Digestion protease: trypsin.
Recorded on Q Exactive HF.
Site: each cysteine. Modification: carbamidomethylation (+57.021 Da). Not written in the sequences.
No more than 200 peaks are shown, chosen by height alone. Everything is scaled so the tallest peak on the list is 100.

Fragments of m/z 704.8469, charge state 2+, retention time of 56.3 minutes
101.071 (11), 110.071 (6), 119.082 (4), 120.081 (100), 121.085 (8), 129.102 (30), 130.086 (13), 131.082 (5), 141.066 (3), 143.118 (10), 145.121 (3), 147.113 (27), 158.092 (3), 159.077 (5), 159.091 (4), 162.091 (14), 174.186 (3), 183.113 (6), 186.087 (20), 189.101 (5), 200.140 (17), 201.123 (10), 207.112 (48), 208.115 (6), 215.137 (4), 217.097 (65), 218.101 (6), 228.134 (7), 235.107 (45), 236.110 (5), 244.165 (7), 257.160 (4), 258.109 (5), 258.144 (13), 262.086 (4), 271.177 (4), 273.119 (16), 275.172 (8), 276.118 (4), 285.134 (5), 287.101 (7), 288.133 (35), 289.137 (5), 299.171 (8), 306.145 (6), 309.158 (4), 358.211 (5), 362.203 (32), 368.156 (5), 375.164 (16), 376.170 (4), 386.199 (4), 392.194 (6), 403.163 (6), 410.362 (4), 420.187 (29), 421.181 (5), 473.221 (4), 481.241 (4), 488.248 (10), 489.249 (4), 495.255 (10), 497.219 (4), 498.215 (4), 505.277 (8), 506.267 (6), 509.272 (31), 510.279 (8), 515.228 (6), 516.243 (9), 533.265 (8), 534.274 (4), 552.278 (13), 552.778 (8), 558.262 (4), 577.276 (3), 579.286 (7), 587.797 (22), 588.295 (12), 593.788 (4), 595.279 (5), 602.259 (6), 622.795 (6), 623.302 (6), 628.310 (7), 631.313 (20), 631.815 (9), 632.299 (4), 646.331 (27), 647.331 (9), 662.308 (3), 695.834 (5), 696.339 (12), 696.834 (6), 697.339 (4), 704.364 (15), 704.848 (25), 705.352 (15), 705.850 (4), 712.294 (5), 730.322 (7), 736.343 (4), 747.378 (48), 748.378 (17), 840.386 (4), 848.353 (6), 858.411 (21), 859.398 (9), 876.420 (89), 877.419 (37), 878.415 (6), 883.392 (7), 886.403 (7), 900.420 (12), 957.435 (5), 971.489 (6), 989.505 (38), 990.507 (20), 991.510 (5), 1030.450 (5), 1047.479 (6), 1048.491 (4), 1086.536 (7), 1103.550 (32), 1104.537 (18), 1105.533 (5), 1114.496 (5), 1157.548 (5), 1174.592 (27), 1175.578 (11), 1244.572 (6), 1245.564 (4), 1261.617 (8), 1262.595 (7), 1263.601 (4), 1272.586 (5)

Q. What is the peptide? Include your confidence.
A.
1. FSANIETHFSQK (secure, 99%)

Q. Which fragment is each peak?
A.
101.071	imm. Q
110.071	imm. H
120.081	imm. F
121.085	imm. F isotope
129.102	y1-H2O+
130.086	y1-NH3+
131.082	internal SA-CO
141.066	internal SA-H2O
147.113	y1+
158.092	internal AN-CO
159.077	internal SA
186.087	internal AN
200.140	internal NI-CO
207.112	a2+
208.115	a2+ isotope
217.097	b2-H2O+
218.101	b2-H2O+ isotope
228.134	internal NI
235.107	b2+
236.110	b2+ isotope
257.160	y2-H2O+
258.144	y2-NH3+
273.119	internal SAN
275.172	y2+
285.134	internal HF
288.133	b3-H2O+
289.137	b3-H2O+ isotope
299.171	internal ANI
306.145	b3+
362.203	y3+
368.156	internal ETH
392.194	a4+
403.163	b4-NH3+
420.187	b4+
481.241	internal IETH
495.255	y8++
509.272	y4+
510.279	y4+ isotope
515.228	internal ETHF
516.243	b5-NH3+
552.278	y9++
552.778	y9++ isotope
579.286	y10-NH3++
587.797	y10++
588.295	y10++ isotope
622.795	b11-H2O++
623.302	b11-H2O++ isotope
631.313	y11++
631.815	y11++ isotope
646.331	y5+
647.331	y5+ isotope
662.308	b6+
695.834	precursor-H2O++
696.339	precursor-NH3++
704.848	precursor++
705.352	precursor++ isotope
705.850	precursor++ 2nd isotope
747.378	y6+
748.378	y6+ isotope
858.411	y7-H2O+
859.398	y7-NH3+
876.420	y7+
877.419	y7+ isotope
878.415	y7+ 2nd isotope
883.392	b8-NH3+
900.420	b8+
971.489	y8-H2O+
989.505	y8+
990.507	y8+ isotope
991.510	y8+ 2nd isotope
1103.550	y9+
1157.548	y10-NH3+
1174.592	y10+
1244.572	b11-H2O+
1261.617	y11+

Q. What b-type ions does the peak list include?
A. b2, b3, b4, b6 and b8.

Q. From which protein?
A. 2-methylcitrate dehydratase (prpD, A0ABM5LYS3), residues 438 to 449.